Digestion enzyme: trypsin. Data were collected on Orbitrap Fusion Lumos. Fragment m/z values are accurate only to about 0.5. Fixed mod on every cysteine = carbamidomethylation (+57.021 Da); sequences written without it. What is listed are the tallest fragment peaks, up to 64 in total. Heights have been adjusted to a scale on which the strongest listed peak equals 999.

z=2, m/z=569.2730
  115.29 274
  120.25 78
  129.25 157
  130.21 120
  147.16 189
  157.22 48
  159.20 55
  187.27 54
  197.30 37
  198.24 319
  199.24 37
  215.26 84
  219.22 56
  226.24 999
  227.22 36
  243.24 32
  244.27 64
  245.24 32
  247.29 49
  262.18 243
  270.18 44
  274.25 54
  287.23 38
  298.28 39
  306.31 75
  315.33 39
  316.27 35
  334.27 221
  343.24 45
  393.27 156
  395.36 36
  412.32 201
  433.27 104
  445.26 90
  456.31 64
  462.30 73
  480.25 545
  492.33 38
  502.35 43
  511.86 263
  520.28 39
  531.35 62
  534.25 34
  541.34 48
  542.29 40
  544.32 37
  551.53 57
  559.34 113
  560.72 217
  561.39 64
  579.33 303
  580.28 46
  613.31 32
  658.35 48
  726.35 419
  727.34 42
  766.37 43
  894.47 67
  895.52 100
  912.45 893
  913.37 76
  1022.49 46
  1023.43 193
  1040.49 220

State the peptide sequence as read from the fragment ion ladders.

At charge 2+, a precursor m/z of 569.2730 gives a neutral mass of 1136.531 Da.

y ladder from the C-terminus, baseline water + proton = 19.018:
y1 147.16: +128.14 = K/Q
y2 262.18: +115.02 = D
y3 393.27: +131.09 = M
y4 480.25: +86.98 = S
y5 579.33: +99.08 = V
y6 726.35: +147.02 = F
y7 912.45: +186.10 = W
y8 1040.49: +128.04 = K/Q
From the end of the y ladder to the whole peptide (MH+): 97.05 = P

We read the b series from the N-terminus, starting from a proton (1.007):
b2 226.24: +225.23 = maybe K/Q + P; order not shown
b3 412.32: +186.08 = W
b4 559.34: +147.02 = F
b5 658.35: +99.01 = V

The spectrum matches PQWFVSMDK, whose calculated mass is 1136.532 Da. The masses do not tell K from Q, so that choice is not read from the ladders.

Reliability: confident
Identified fragments:
* 147.16 = y1
* 262.18 = y2
* 393.27 = y3
* 480.25 = y4
* 579.33 = y5
* 726.35 = y6
* 912.45 = y7
* 1040.49 = y8
* 226.24 = b2
* 412.32 = b3
* 559.34 = b4
* 658.35 = b5
* 462.30 = y4-H2O
* 561.39 = y5-H2O
* 894.47 = y7-H2O
* 895.52 = y7-NH3
* 1022.49 = y8-H2O
* 1023.43 = y8-NH3
* 511.86 = y8-H2O(2+)
* 395.36 = b3-NH3
* 541.34 = b4-H2O
* 198.24 = a2
* 531.35 = a4
* 120.25 = imm(F)
* 159.20 = imm(W)
* 580.28 = y5 M+1
* 913.37 = y7 M+1